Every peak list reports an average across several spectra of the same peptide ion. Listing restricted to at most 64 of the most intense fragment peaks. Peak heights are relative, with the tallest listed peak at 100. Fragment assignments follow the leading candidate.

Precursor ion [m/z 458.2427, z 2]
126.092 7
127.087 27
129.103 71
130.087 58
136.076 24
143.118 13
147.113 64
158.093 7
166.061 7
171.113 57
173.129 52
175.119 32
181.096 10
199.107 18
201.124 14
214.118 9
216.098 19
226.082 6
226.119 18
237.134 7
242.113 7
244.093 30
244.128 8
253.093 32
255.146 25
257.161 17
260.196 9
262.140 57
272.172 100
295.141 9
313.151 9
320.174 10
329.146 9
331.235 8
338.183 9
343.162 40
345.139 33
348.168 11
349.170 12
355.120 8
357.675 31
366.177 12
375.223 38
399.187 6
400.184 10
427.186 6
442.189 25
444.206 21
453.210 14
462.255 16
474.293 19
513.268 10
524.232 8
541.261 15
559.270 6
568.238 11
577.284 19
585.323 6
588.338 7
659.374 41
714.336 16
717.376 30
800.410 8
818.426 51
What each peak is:
147.11 → y1 +K
262.14 → y2 +D
375.22 → y3 +I
474.29 → y4 +V
717.38 → y6 +NE
818.43 → y7 +T
199.11 → b2 +PT
313.15 → b3 +N
442.19 → b4 +E
541.26 → b5 +V
129.10 → y1-H2O
130.09 → y1-NH3
244.13 → y2-H2O
585.32 → y5-H2O
800.41 → y7-H2O
181.10 → b2-H2O
295.14 → b3-H2O
524.23 → b5-NH3
171.11 → a2
513.27 → a5
343.16 → int NEV
345.14 → int TNE
444.21 → int TNEV
Possible peptides: {"PTNEVIDK": 0.99}
Mods: none
Molecular formula: C39H66N10O15
Monoisotopic mass: 914.4709 Da
Explained intensity: 48%
Taxon: Escherichia coli

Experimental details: organism=Escherichia coli. Peptides were fragmented with HCD.